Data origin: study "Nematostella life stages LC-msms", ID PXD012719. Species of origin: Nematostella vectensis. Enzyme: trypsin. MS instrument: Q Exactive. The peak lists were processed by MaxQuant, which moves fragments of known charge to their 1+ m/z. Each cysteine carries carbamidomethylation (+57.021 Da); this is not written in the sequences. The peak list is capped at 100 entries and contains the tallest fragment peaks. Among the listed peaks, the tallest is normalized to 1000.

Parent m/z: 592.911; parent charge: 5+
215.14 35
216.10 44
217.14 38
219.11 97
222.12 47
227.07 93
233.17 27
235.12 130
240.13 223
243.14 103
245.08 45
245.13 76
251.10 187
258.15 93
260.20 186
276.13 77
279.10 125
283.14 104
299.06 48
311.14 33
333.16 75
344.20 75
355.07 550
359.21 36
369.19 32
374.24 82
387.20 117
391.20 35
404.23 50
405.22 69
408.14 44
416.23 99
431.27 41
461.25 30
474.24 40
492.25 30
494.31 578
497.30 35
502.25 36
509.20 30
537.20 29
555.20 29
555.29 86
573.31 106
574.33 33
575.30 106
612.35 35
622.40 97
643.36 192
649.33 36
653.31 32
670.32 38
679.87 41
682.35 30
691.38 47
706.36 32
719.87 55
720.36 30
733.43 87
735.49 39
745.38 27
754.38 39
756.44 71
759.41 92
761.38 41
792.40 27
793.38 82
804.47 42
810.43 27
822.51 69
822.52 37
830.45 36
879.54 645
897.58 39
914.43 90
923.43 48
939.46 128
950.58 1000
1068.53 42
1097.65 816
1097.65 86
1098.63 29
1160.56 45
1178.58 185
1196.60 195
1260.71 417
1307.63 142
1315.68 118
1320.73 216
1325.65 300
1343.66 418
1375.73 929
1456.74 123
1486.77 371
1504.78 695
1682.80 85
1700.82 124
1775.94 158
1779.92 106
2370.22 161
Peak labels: y2 (260.20); y4 (494.31); y5 (622.40); y6 (735.49); y7 (822.52); y8 (879.54); y9 (950.58); y10 (1097.65); y11 (1260.71); y12 (1375.73); y13 (1504.78); y20 (2370.22); b2 (258.15); b3 (405.22); b4 (492.25); b9 (1068.53); b10 (1196.60); b11 (1343.66); b12 (1456.74); b14 (1700.82); y8-H2O++ (431.27); y13-H2O (1486.77); b2-H2O (240.13); b3-H2O (387.20); b4-H2O (474.24); b5-H2O (573.31); b10-H2O (1178.58); b11-H2O (1325.65); b12-H2O++ (719.87); b12-NH3++ (720.36); b14-H2O (1682.80); a11 (1315.68); internal AGS (216.10); internal FA (219.11); internal ED-H2O (227.07); internal PH (235.12); internal ED (245.08); internal DY-CO (251.10); internal QF (276.13); internal DY (279.10); internal YF-CO (283.14); internal YF (311.14); internal FKQ (404.23); internal EDY (408.14)
Hits:
1) EKFSVDSFKQFLEDYFAGSLKPHIK, 99%
Modifications: none; Calculated mass: 2959.5120 Da; Matched intensity: 70%; Backbone bonds with an ion: 18 of 24; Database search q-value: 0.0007; Organism: Nematostella vectensis; Measured neutral mass: 2959.519 Da; Residues whose order the peaks leave open: E1-K2, D6-K9, P22-H23, I24-K25